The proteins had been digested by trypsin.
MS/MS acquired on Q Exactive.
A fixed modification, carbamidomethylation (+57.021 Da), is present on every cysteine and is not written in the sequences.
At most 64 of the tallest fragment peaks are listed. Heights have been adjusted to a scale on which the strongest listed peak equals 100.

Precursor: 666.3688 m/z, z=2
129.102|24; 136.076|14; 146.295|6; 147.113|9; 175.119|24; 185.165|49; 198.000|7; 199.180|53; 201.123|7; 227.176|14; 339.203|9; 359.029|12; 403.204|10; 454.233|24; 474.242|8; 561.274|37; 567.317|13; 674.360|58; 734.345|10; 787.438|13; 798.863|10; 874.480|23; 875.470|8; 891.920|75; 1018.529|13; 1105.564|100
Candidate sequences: {"ILSGSSIISAGGNR": 0.99}
Chemical formula: C55H98N18O20
Error: +1.9 ppm
Bonds covered: 9 of 13
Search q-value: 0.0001
Measured neutral mass: 1330.723 Da
Order taken from the database: G4-S5, G11-N13
Assigned peaks: y1 175.119; a2 199.180; int(LS) 201.123; b2 227.176; y4 403.204; y5 474.242; y6 561.274; y7 674.360; y8 787.438; y9 874.480; y11 1018.529; y12 1105.564